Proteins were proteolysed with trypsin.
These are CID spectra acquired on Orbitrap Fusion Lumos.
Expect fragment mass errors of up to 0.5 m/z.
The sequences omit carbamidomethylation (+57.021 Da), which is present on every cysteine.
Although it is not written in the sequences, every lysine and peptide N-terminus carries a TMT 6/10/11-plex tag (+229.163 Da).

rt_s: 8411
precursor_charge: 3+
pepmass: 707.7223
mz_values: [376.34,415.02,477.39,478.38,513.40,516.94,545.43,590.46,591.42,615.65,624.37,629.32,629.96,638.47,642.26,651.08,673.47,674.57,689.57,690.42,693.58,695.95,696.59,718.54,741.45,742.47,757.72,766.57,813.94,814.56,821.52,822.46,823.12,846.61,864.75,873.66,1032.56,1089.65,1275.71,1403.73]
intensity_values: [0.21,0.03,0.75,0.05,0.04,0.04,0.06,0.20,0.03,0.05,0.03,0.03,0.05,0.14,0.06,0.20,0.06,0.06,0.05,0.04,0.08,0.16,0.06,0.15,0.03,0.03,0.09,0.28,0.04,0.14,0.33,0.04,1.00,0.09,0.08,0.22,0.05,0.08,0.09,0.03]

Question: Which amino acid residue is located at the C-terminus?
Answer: K (lysine).

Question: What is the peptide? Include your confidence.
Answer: SVGSFNPNGWQQITK (0.99)

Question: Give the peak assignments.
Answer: 376.34 is y1 | 477.39 is y2 | 478.38 is y2 iso1 | 590.46 is y3 | 591.42 is y3 iso1 | 629.32 is b10-H2O++ | 638.47 is b10++ | 651.08 is y9++ | 689.57 is b5-H2O | 693.58 is b11-H2O++ | 718.54 is y4 | 757.72 is b12-H2O++ | 766.57 is b12++ | 813.94 is b13-H2O++ | 821.52 is b6 | 822.46 is b6 iso1 | 823.12 is b13++ | 846.61 is y5 | 864.75 is b14-H2O++ | 873.66 is b14++ | 1032.56 is b8 | 1089.65 is y7 or b9 | 1275.71 is b10 | 1403.73 is b11

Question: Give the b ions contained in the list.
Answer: b6, b8, b10, b11, b12, b13 and b14.